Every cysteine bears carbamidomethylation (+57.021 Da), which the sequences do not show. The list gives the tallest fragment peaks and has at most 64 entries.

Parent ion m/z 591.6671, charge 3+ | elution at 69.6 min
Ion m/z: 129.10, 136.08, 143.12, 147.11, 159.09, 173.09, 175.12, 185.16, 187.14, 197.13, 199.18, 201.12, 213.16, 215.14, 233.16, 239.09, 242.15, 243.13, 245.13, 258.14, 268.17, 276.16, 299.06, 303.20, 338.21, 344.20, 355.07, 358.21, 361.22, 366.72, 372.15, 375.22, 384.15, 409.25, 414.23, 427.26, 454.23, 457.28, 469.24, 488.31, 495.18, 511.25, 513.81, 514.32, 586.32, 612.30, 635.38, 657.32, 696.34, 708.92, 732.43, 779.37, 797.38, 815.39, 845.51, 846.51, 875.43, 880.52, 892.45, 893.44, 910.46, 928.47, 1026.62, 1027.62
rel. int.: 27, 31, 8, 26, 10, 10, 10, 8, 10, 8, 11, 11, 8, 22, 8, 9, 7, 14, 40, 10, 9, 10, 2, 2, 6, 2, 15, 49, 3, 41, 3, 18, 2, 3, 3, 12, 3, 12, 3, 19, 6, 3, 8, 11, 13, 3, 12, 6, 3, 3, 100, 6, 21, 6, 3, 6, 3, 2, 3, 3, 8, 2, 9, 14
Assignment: ATIQNEGTLIPFLVEK
Probability correct: 99%
Modified residues: none; Molecular formula: C81H133N19O25; Calculated mass: 1771.9720 Da; Intensity explained: 68%; Bonds covered: 11 of 15; Precursor neutral mass: 1771.979 Da; Residues the ladder does not order: A1-T2, I3-Q4, N5-E6, G7-T8
Interpreted peaks:
147.11  y1+
276.16  y2+
375.22  y3+
488.31  y4+
635.38  y5+
732.43  y6+
366.72  y6++
845.51  y7+
173.09  b2+
414.23  b4+
657.32  b6+
815.39  b8+
928.47  b9+
129.10  y1-H2O+
258.14  y2-H2O+
268.17  b3-H2O+
511.25  b5-NH3+
696.34  b7-H2O+
797.38  b8-H2O+
910.46  b9-H2O+
185.16  internal LV-CO
187.14  internal TI-CO
197.13  internal TI-H2O
213.16  internal LV
215.14  internal TI
242.15  internal IQ
245.13  internal PF
358.21  internal IPF
372.15  internal QNE
457.28  internal PFLV
586.32  internal PFLVE

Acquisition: Digestion was done with trypsin. Measurements were performed with Q Exactive HF as the instrument.